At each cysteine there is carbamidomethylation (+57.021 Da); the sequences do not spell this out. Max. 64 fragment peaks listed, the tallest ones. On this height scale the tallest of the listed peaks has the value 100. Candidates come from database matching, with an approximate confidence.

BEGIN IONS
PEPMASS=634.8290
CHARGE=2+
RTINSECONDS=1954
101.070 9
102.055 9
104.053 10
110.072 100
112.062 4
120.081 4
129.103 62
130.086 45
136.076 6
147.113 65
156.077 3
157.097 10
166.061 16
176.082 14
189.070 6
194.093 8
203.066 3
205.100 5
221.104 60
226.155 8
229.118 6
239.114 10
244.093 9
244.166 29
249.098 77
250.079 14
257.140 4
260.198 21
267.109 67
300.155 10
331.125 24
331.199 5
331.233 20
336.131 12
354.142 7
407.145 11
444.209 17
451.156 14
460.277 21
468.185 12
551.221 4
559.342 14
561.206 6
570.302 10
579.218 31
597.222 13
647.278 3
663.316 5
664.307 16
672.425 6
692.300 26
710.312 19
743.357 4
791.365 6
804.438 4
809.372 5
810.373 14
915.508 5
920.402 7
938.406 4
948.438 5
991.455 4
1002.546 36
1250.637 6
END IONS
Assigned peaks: 147.113 [y_1 +K], 260.198 [y_2 +L], 331.233 [y_3 +A], 460.277 [y_4 +E], 559.342 [y_5 +V], 672.425 [y_6 +I], 915.508 [y_8 +DQ], 1002.546 [y_9 +S], 570.302 [y_10++ +H], 267.109 [b_2 +EH], 354.142 [b_3 +S], 597.222 [b_5 +DQ], 710.312 [b_6 +I], 809.372 [b_7 +V], 938.406 [b_8 +E], 129.103 [y_1-H2O], 130.086 [y_1-NH3], 249.098 [b_2-H2O], 336.131 [b_3-H2O], 451.156 [b_4-H2O], 579.218 [b_5-H2O], 692.300 [b_6-H2O], 791.365 [b_7-H2O], 920.402 [b_8-H2O], 991.455 [b_9-H2O], 102.055 [a_1], 239.114 [a_2], 203.066 [int SD], 229.118 [int VE], 244.093 [int DQ], 300.155 [int VEA], 331.125 [int SDQ], 444.209 [int SDQI], 468.185 [int HSDQ], 101.070 [imm Q], 110.072 [imm H]
Match: EHSDQIVEALK [99%]
Elemental formula: C54H89N15O20
Precursor error: +2.1 ppm
Share of listed intensity explained: 74%
Backbone bonds with an ion: 9 of 10
Measured neutral mass: 1267.643 Da

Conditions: Conditions of this sample: organism: Treponema pedis; material: cell pellet. enzyme=trypsin. Recorded on Q Exactive.